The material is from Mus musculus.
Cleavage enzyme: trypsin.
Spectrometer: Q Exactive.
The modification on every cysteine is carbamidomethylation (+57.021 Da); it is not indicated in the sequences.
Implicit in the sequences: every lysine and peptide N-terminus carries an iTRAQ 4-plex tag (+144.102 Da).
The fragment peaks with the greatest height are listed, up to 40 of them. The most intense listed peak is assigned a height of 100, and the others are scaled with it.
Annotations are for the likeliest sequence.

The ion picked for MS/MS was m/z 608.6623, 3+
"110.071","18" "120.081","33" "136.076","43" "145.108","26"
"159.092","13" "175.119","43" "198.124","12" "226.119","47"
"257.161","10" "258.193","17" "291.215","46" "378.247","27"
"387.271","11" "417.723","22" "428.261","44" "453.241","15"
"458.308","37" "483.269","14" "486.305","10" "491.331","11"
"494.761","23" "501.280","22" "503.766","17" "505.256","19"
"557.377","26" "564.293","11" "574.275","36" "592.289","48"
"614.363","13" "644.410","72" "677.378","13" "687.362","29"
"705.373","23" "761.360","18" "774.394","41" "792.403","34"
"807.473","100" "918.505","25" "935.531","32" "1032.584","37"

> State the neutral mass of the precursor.
Neutral mass: 1822.965 Da; formula: (m/z − 1.00728) × 3.

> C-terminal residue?
Arginine (R).

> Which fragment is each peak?
175.12 [y1+ +R]; 387.27 [y3+ +IV]; 458.31 [y4+ +A]; 557.38 [y5+ +V]; 644.41 [y6+ +S]; 807.47 [y7+ +Y]; 935.53 [y8+ +Q]; 1032.58 [y9+ +P]; 258.19 [b1+ +L]; 505.26 [b3+ +SC]; 592.29 [b4+ +S]; 705.37 [b5+ +L]; 792.40 [b6+ +S]; 257.16 [y2-NH3+]; 918.51 [y8-NH3+]; 574.28 [b4-H2O+]; 687.36 [b5-H2O+]; 774.39 [b6-H2O+]; 564.29 [a4+]; 677.38 [a5+]; 198.12 [int(PQ-CO)]; 226.12 [int(PQ)]; 136.08 [Imm-Y]; 145.11 [intact tag]

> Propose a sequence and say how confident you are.
LSCSLSPQYSVAIVR (prob. 0.99)

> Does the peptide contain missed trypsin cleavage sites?
None.